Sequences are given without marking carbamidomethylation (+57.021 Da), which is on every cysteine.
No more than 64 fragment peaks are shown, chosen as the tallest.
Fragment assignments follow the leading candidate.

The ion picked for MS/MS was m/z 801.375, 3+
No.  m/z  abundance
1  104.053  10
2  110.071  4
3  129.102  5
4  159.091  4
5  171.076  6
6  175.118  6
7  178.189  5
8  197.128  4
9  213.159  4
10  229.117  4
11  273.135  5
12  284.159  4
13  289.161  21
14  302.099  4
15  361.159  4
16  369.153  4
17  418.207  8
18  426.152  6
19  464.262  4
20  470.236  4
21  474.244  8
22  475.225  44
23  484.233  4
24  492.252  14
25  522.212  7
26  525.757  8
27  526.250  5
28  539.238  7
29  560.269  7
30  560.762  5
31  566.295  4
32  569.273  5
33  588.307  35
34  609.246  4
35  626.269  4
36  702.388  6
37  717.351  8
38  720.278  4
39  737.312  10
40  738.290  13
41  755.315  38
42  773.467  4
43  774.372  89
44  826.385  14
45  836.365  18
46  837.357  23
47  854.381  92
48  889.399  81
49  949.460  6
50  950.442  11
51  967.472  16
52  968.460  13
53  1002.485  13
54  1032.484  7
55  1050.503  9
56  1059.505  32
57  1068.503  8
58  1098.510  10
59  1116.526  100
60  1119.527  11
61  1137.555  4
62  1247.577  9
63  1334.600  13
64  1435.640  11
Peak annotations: {"y12": 1116.526, "b7": 854.381, "y8": 774.372, "y9": 889.399, "y5": 475.225, "b6": 755.315, "y6": 588.307, "y11": 1059.505, "b7-NH3": 837.357, "y3": 289.161, "b7-H2O": 836.365, "b8": 967.472, "a7": 826.385, "y14": 1334.600, "b6-NH3": 738.290, "y10": 1002.485, "b8-NH3": 950.442, "y15": 1435.640, "imm(M)": 104.053, "y12-H2O": 1098.510, "y13": 1247.577, "b9-H2O": 1050.503, "b9-H2O 2+": 525.757, "y7": 717.351, "y4": 418.207, "b9": 1068.503, "b4": 539.238, "b4-NH3": 522.212, "b3": 426.152, "y1": 175.118, "b8-H2O": 949.460, "b10-H2O 2+": 569.273, "b9-NH3 2+": 526.250, "b8 2+": 484.233, "int(DGE)": 302.099, "int(VI)": 213.159, "b5": 626.269, "int(EV)": 229.117, "b6-H2O 2+": 369.153, "imm(H)": 110.071, "b5-NH3": 609.246}
Shortlist:
1. QCHLSEVITSMGGLDGELGEGGR | 99%
Modifications: only the fixed ones | Calculated mass: 2401.1002 Da | Share of listed intensity explained: 85% | Backbone bonds with an ion: 19 of 22 | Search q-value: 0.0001 | Observed mass: 2401.103 Da | Order not fixed by the main ion series: Q1-H3

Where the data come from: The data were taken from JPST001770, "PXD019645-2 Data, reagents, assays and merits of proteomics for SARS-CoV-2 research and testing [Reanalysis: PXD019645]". The proteins had been digested by trypsin. The measurements were made on Orbitrap Fusion Lumos.